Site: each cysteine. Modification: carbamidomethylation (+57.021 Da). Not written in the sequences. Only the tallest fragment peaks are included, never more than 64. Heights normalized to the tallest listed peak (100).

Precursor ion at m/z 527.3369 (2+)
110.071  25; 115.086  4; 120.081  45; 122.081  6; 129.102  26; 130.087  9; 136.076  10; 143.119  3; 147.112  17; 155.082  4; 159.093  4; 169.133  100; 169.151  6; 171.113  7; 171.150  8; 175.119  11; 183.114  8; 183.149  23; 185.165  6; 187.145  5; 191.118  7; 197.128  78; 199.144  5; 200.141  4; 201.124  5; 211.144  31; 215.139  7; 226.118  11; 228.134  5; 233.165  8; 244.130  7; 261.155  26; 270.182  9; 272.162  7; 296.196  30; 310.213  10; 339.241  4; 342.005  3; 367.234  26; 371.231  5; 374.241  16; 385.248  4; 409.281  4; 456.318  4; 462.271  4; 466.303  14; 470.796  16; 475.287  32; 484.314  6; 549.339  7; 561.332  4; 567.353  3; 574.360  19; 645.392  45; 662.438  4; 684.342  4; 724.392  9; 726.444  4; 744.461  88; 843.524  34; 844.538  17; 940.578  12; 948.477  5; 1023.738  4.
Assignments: y1 +K (147.112); y2 +N (261.155); y3 +L (374.241); y4 +T (475.287); y5 +V (574.360); y6 +A (645.392); y7 +V (744.461); y8 +V (843.524); y9 +P (940.578); y9++ (470.796); b2 +IP (211.144); b3 +V (310.213); b4 +V (409.281); y1-H2O (129.102); y1-NH3 (130.087); y2-NH3 (244.130); y7-H2O (726.444); a2 (183.149); internal VA-CO (143.119); internal PV-CO (169.133); internal VA (171.113); internal VV-CO (171.150); internal VT-H2O (183.114); internal TL-CO (187.145); internal PV (197.128); internal VV (199.144); internal LN-CO (200.141); internal VT (201.124); internal TL (215.139); internal LN (228.134); internal VVA (270.182); internal AVT (272.162); internal PVV (296.196); internal PVVA (367.234); internal VAVT (371.231); internal PVVAV (466.303); internal PVVAVT (567.353)
ID: IPVVAVTLNK - 99%
Matched intensity: 77%
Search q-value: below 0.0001
From protein: Glutamate decarboxylase (gadB, Q1LMI1)
Residues: 363-372
Organism: Cupriavidus metallidurans
Neutral mass: 1052.659 Da
Order not fixed by the main ion series: none

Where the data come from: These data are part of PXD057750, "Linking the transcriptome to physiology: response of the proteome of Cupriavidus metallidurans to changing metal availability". The origin of the sample is Cupriavidus metallidurans CH34. Recorded for this sample: medium: Tris-buffered mineral salt medium with sodium gluconate. The proteins had been digested by trypsin. Instrument: Orbitrap Exploris 480; fragmentation: HCD.